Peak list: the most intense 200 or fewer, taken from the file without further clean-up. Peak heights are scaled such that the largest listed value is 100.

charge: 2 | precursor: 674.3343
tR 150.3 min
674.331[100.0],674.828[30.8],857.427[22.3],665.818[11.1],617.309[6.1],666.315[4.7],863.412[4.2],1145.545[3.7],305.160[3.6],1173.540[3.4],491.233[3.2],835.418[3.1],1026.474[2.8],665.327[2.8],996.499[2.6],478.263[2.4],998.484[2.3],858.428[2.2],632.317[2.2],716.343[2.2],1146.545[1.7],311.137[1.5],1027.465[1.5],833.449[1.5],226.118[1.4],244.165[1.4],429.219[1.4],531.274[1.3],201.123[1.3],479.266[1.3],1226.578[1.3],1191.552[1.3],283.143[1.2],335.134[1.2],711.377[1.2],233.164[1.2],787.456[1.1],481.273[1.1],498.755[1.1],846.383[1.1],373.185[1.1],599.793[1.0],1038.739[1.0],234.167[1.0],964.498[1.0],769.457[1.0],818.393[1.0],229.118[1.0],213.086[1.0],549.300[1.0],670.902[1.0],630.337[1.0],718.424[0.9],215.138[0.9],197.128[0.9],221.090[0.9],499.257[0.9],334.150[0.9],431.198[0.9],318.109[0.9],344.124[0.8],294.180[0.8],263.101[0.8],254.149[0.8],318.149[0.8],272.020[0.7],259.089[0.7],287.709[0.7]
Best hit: NGYRPQFYFR 0.99
Mods: none | Molecular formula: C64H86N18O15 | Monoisotopic mass: 1346.6520 Da | Precursor error: +1.5 ppm | Share of listed intensity explained: 85% | Backbone bonds with an ion: 7 of 9 | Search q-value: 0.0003 | Precursor neutral mass: 1346.654 Da | Specificity: one end was not made by the enzyme | Stretches of unproven order: G2-Y3, P5-Q6
Peak identities:
precursor 2+ 674.331
precursor 2+ 13C 674.828
y6 857.427
precursor-NH3 2+ 665.818
y9 2+ 617.309
precursor-NH3 2+ 13C 666.315
b7 863.412
a9 1145.545
y2-NH3 305.160
b9 1173.540
b4 491.233
a7 835.418
b8 1026.474
precursor-H2O 2+ 665.327
y7-NH3 996.499
a8 998.484
y6 13C 858.428
y4 632.317
b6 716.343
a9 13C 1146.545
FY internal 311.137
PQ internal 226.118
y6 2+ 429.219
FY-CO internal 283.143
b3 335.134
y7-NH3 2+ 498.755
b7-NH3 846.383
PQF internal 373.185
GY internal 221.090
y7-NH3 2+ 13C 499.257
b3-NH3 318.109

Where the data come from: The biological material was derived from Chlorobaculum tepidum TLS. Experimental condition: material: whole cell lysate; time: 40 hours post incubation. The digest was prepared with trypsin. Method used for fragmentation: HCD.